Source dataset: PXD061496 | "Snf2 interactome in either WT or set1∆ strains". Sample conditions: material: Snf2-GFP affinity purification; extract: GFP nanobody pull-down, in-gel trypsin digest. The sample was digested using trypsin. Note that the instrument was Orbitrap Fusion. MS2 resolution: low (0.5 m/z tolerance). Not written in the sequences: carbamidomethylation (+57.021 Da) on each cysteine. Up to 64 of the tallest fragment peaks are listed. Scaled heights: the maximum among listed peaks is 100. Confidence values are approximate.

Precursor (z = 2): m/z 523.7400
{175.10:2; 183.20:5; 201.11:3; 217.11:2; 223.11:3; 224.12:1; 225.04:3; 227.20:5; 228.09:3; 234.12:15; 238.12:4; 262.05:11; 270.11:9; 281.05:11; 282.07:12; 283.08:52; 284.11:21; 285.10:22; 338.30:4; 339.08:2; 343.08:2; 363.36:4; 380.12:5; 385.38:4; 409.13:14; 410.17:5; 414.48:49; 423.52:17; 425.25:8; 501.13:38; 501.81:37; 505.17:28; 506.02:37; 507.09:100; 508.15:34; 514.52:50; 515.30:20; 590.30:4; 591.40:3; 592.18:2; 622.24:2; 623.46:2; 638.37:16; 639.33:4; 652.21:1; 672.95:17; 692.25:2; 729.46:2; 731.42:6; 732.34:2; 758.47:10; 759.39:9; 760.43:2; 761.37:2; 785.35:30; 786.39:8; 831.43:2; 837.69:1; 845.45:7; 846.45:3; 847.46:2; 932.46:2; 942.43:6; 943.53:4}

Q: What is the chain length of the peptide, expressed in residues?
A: A total of 8 residues.

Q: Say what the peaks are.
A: 175.10 = y1 +R, 338.30 = y2 +Y, 425.25 = y3 +S, 270.11 = y4^2 +N, 638.37 = y5 +V, 785.35 = y6 +M[Oxidation], 262.05 = b2 +NF, 409.13 = b3 +M[Oxidation], 622.24 = b5 +VN, 234.12 = a2, 514.52 = precursor-H2O^2, 410.17 = b3 isotope, 639.33 = y5 isotope, 786.39 = y6 isotope

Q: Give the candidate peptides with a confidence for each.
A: NFM[Oxidation]VNSYR
Match probability: 0.99
Next best: nothing close

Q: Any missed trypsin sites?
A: Count: 0.

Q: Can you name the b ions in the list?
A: b2, b3 and b5.